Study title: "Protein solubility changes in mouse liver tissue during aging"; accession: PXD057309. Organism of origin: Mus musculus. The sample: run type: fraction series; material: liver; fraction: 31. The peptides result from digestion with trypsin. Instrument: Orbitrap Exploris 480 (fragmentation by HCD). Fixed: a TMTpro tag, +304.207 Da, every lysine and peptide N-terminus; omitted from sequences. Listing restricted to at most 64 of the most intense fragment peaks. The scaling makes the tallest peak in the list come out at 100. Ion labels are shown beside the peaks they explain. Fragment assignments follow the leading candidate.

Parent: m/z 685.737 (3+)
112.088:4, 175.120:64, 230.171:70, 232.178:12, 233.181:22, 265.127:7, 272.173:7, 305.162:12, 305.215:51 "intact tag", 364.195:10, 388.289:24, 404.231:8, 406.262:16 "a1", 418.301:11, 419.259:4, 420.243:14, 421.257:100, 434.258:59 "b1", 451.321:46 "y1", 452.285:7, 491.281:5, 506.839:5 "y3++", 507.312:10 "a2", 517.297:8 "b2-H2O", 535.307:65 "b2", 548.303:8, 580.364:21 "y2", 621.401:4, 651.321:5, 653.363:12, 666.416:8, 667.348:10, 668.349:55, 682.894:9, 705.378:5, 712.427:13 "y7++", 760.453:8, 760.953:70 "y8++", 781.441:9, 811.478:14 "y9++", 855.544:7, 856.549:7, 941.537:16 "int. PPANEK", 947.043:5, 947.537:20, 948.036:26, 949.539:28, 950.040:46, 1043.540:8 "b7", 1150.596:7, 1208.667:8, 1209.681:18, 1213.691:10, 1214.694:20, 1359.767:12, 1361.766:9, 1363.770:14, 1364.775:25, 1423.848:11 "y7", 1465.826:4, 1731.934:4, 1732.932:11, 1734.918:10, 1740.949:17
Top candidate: ETPPANEKEK (99%)
Chemical formula: C72[13C]21H154N16[15N]6O28; Calculated monoisotopic mass: 2054.1830 Da; Bonds covered: 6 of 9; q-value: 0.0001; Species: Mus musculus; Precursor neutral mass: 2054.189 Da; Residues whose order the peaks leave open: P4-E7